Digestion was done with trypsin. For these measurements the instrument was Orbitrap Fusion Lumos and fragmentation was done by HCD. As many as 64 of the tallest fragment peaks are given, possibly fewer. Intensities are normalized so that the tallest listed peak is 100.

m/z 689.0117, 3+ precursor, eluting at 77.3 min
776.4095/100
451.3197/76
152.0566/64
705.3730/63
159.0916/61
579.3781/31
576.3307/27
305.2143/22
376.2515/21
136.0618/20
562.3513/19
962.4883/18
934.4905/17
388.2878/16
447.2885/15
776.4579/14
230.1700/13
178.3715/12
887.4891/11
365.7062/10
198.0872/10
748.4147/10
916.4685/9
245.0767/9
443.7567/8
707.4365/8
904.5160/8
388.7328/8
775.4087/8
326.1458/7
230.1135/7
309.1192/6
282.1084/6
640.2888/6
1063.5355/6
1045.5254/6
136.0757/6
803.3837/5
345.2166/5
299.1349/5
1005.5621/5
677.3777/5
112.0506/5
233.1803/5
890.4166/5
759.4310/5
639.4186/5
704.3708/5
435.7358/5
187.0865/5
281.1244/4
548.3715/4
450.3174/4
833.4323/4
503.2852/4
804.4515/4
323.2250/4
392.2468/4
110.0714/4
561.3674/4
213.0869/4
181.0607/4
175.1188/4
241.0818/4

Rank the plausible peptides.
1) [TMTpro]-AAEEAWTQS[Phospho]QQK[TMTpro] (prob. 99%)

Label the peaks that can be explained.
immonium W 159.0916, int. TQ 230.1135, cleaved tag 305.2143, b1 376.2515, y4-98(2+) 388.7328, b2 447.2885, y1 451.3197, y6-98(2+) 503.2852, y2-18 561.3674, y2-17 562.3513, b3 576.3307, y2 579.3781, a4 677.3777, b4 705.3730, y3 707.4365, a5 748.4147, b5 776.4095, y4-98 776.4579, y5-98 904.5160, a6 934.4905, b6 962.4883, y6-98 1005.5621, b7-18 1045.5254, b7 1063.5355

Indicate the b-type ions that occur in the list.
b1, b2, b3, b4, b5, b6 and b7.

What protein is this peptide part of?
DnaJ homolog subfamily C member 1 (Dnajc1, Q61712), residues 490 to 501.

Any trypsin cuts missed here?
No missed cleavages.